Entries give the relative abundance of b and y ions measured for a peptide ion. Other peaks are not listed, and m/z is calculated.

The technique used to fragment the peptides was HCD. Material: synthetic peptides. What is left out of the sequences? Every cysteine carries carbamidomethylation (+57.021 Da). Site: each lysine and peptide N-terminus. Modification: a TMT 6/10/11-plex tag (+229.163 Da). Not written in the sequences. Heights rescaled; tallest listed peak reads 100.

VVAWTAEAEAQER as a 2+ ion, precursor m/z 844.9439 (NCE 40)
(175.119 54) "y1";
(304.162 7) "y2";
(329.239 100) "b1";
(428.307 45) "b2";
(432.220 4) "y3";
(499.344 31) "b3";
(503.257 22) "y4";
(632.300 2) "y5";
(685.423 8) "b4";
(703.337 11) "y6";
(786.471 6) "b5";
(832.380 2) "y7";
(857.508 3) "b6";
(903.417 4) "y8";
(986.551 4) "b7";
(1004.464 6) "y9";
(1057.588 2) "b8";
(1190.544 3) "y10";
(1261.581 3) "y11";
(1360.649 2) "y12"

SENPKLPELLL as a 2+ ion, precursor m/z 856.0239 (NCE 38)
(245.186 3) "y2";
(317.202 7) "b1";
(446.245 15) "b2";
(507.803 40) "b5^2+";
(560.288 23) "b3";
(564.345 56) "b6^2+";
(584.365 4) "y5";
(612.871 4) "b7^2+";
(657.341 2) "b4";
(677.393 100) "b8^2+";
(697.449 1) "y6";
(733.935 58) "b9^2+";
(790.477 27) "b10^2+";
(1014.598 10) "b5";
(1054.707 1) "y7";
(1127.682 7) "b6";
(1151.760 6) "y8";
(1265.803 2) "y9";
(1353.778 1) "b8"

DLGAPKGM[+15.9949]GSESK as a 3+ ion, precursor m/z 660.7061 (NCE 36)
(345.197 90) "b1";
(376.276 31) "y1";
(458.281 38) "b2";
(463.308 41) "y2";
(515.303 41) "b3";
(520.829 38) "b6^2+";
(549.340 23) "b7^2+";
(586.340 100) "b4";
(592.350 21) "y3";
(622.857 10) "b8^2+";
(651.368 10) "b9^2+";
(679.382 18) "y4";
(683.393 5) "b5";
(694.884 5) "b10^2+";
(697.889 38) "y9^2+";
(733.408 5) "y10^2+";
(736.404 54) "y5";
(759.405 13) "b11^2+";
(761.919 23) "y11^2+";
(818.461 23) "y12^2+";
(940.461 10) "y7";
(1301.729 5) "b9";
(1604.835 15) "b12"

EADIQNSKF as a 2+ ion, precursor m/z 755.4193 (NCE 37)
(166.086 1) "y1";
(359.213 28) "b1";
(430.250 13) "b2";
(523.344 11) "y2";
(545.277 100) "b3";
(610.376 17) "y3";
(658.361 21) "b4";
(672.880 8) "b8^2+";
(724.419 22) "y4";
(786.419 24) "b5";
(852.478 17) "y5";
(900.462 17) "b6";
(965.562 23) "y6";
(987.494 10) "b7";
(1080.589 8) "y7";
(1151.626 13) "y8"

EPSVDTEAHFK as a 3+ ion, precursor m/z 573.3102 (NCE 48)
(330.705 18) "y3^2+";
(359.213 90) "b1";
(366.224 7) "y4^2+";
(376.276 73) "y1";
(456.266 9) "b2";
(523.344 100) "y2";
(543.298 45) "b3";
(642.366 17) "b4";
(660.403 14) "y3";
(731.440 5) "y4";
(757.393 40) "b5";
(858.441 7) "b6";
(860.483 1) "y5";
(987.483 8) "b7";
(1058.520 1) "b8"

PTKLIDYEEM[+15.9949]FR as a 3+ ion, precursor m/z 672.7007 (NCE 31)
(175.119 16) "y1";
(322.187 5) "y2";
(393.268 15) "b3^2+";
(428.271 2) "b2";
(449.810 25) "b4^2+";
(469.223 5) "y3";
(506.352 29) "b5^2+";
(563.865 100) "b6^2+";
(598.265 6) "y4";
(709.918 25) "b8^2+";
(727.308 2) "y5";
(774.440 23) "b9^2+";
(794.916 1) "y10^2+";
(845.440 1) "y11^2+";
(847.957 8) "b10^2+";
(890.371 13) "y6";
(921.492 4) "b11^2+";
(1005.398 4) "y7";
(1118.482 1) "y8"

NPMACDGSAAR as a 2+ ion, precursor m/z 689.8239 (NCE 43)
(175.119 75) "y1";
(246.156 8) "y2";
(317.193 6) "y3";
(344.213 100) "b1";
(404.225 5) "y4";
(441.266 15) "b2";
(461.247 19) "y5";
(572.306 28) "b3";
(643.344 33) "b4";
(736.304 9) "y7";
(807.341 23) "y8";
(918.401 5) "b6";
(938.382 12) "y9";
(975.423 7) "b7";
(1035.435 55) "y10";
(1062.455 5) "b8";
(1133.492 3) "b9"

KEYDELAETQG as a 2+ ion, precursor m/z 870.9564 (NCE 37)
(204.098 7) "y2";
(305.146 4) "y3";
(562.305 100) "b5^2+";
(587.428 9) "b1";
(618.847 55) "b6^2+";
(654.366 39) "b7^2+";
(716.471 7) "b2";
(718.887 20) "b8^2+";
(769.411 4) "b9^2+";
(879.534 2) "b3";
(994.561 21) "b4";
(1123.604 16) "b5";
(1236.688 6) "b6";
(1307.725 4) "b7";
(1436.767 2) "b8"